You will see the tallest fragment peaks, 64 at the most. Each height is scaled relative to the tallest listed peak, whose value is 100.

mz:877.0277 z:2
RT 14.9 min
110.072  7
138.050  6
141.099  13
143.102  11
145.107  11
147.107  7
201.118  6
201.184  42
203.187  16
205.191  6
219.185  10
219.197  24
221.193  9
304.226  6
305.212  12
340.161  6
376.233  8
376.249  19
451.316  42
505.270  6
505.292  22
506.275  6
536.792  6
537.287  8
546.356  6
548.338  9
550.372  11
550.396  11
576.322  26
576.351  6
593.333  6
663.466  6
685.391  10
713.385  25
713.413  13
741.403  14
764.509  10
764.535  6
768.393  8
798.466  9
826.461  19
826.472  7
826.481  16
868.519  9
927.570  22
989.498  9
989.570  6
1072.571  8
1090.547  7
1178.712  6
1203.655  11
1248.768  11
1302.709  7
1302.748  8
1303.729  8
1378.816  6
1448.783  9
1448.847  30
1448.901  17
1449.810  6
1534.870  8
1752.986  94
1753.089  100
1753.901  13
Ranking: {"(itraq8)-AEAHLYTIVK(itraq8)": "very strong"}
Mods: an iTRAQ 8-plex tag on the N-terminus and an iTRAQ 8-plex tag on K10
Chemical formula: C67[13C]14H133N19[15N]2O21
Theoretical neutral mass: 1752.0395 Da
Share of listed intensity explained: 31%
Measured neutral mass: 1752.041 Da
Order taken from the database: none
Annotation:
110.072	Imm-H
305.212	tag ion
376.249	b1
451.316	y1
505.292	b2
536.792	b7-H2O^2
548.338	a3
550.396	y2
576.322	b3
593.333	b8-H2O^2
663.466	y3
685.391	a4
713.385	b4
764.509	y4
826.472	b5
868.519	parent-NH3^2
927.570	y5
1072.571	b7-H2O
1203.655	b8
1248.768	y8
1302.748	b9

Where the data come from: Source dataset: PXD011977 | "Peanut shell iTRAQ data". In terms of species, the sample is from Arachis hypogaea. Experimental condition: run type: fraction series; material: shell; extract: high-pH reversed-phase peptide fraction; itraq channels: mixed treatment conditions. Digested with trypsin. MS/MS acquired on TripleTOF 5600.